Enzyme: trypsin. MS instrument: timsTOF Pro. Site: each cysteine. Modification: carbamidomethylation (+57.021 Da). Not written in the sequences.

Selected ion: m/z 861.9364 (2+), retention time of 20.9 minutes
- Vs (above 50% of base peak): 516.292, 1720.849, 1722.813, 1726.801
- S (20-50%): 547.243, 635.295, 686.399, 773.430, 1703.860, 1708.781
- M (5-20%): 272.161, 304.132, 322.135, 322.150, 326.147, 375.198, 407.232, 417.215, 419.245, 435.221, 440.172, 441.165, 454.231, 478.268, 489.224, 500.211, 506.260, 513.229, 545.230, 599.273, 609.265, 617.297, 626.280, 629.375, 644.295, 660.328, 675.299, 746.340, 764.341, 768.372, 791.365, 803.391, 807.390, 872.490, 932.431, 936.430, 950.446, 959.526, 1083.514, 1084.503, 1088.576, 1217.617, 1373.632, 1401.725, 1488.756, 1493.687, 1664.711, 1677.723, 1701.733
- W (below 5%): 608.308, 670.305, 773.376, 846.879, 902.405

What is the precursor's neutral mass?
1721.858 Da, obtained as 2 × (m/z − 1.00728).

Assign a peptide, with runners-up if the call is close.
1. AYSIAEESVSGLPMIR (0.99)

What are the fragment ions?
516.292 (y4), 773.430 (y7), 686.399 (y6), 635.295 (b6), 417.215 (b4-H2O), 959.526 (y9), 932.431 (b9-H2O), 764.341 (b7), 872.490 (y8), 1488.756 (y14), 746.340 (b7-H2O), 1217.617 (y11), 322.135 (b3), 435.221 (b4), 629.375 (y5), 950.446 (b9), 304.132 (b3-H2O), 506.260 (b5), 1401.725 (y13), 617.297 (b6-H2O), 419.245 (y3), 272.161 (internal-SIA), 1088.576 (y10)